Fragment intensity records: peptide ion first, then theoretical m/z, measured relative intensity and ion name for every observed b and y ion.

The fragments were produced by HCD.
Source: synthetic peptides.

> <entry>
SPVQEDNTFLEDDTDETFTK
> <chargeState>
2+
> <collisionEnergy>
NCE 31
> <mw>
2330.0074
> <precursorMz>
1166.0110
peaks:
(147.113 16) y1
(185.092 66) b2
(248.160 43) y2
(284.160 60) b3
(395.229 60) y3
(412.219 58) b4
(496.277 59) y4
(541.262 36) b5
(625.319 53) y5
(656.289 41) b6
(740.346 34) y6
(770.332 6) b7
(841.394 49) y7
(871.379 9) b8
(956.421 40) y8
(1018.448 9) b9
(1071.448 72) y9
(1122.495 7) y19++
(1200.490 100) y10
(1313.574 95) y11
(1460.643 77) y12
(1561.690 37) y13
(1675.733 22) y14
(1790.760 33) y15
(1919.803 15) y16

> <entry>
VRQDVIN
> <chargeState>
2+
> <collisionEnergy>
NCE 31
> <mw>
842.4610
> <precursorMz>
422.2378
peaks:
(133.061 57) y1
(246.145 5) y2
(250.135 6) b4++
(256.177 4) b2
(384.235 1) b3
(499.262 100) b4
(598.331 91) b5
(711.415 26) b6

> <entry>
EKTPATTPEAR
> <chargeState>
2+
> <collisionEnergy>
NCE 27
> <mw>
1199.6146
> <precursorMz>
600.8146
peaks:
(175.119 2) y1
(246.156 3) y2
(258.145 26) b2
(359.193 49) b3
(421.722 15) y8++
(472.251 28) y4
(527.282 2) b5
(536.293 4) y10++
(573.299 7) y5
(674.347 9) y6
(745.384 4) y7
(842.437 100) y8
(943.484 32) y9
(955.473 1) b9

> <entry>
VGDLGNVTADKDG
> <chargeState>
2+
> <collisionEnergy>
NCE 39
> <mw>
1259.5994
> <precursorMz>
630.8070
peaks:
(157.097 25) b2
(191.066 4) y2
(272.124 100) b3
(319.161 33) y3
(385.208 2) b4
(434.188 24) y4
(442.230 4) b5
(505.225 20) y5
(556.273 7) b6
(606.273 31) y6
(655.341 1) b7
(705.341 8) y7
(819.384 4) y8
(876.406 15) y9
(989.490 4) y10
(1104.517 2) y11
(1161.538 6) y12

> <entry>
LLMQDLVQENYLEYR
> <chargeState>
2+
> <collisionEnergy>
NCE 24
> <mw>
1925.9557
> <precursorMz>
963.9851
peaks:
(175.119 12) y1
(227.175 30) b2
(338.182 26) y2
(358.216 7) b3
(467.225 26) y3
(486.274 7) b4
(580.309 18) y4
(601.301 23) b5
(714.385 16) b6
(743.372 12) y5
(785.381 10) y12++
(813.454 18) b7
(850.901 17) y13++
(857.415 26) y6
(907.443 4) y14++
(941.512 6) b8
(986.458 37) y7
(1070.555 4) b9
(1114.516 100) y8
(1184.598 2) b10
(1213.585 58) y9
(1326.669 21) y10
(1347.661 5) b11
(1441.696 30) y11
(1460.745 2) b12
(1569.754 13) y12
(1589.788 1) b13
(1700.795 7) y13

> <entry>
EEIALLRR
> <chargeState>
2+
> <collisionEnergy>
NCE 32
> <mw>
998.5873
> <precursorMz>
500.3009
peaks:
(175.119 79) y1
(259.092 62) b2
(279.198 5) y4++
(314.716 13) y5++
(331.220 6) y2
(371.258 100) y6++
(372.177 13) b3
(435.780 49) y7++
(443.214 10) b4
(444.304 12) y3
(556.298 5) b5
(557.388 14) y4
(628.425 24) y5
(669.382 2) b6
(741.509 10) y6
(825.483 25) b7

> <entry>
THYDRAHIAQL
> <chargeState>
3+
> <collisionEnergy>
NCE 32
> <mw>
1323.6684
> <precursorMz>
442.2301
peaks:
(132.102 14) y1
(239.114 24) b2
(260.160 2) y2
(372.675 1) b6++
(402.177 3) b3
(441.204 100) b7++
(497.746 24) b8++
(533.265 22) b9++
(597.294 3) b10++
(673.305 1) b5
(744.342 5) b6
(881.401 20) b7
(1065.522 1) b9

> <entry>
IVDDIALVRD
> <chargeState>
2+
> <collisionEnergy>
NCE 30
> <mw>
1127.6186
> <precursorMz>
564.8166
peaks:
(213.160 39) b2
(290.146 7) y2
(328.187 7) b3
(389.214 8) y3
(443.214 17) b4
(502.298 14) y4
(556.298 3) b5
(573.336 44) y5
(627.335 3) b6
(686.420 19) y6
(801.446 17) y7
(916.473 100) y8
(1015.542 16) y9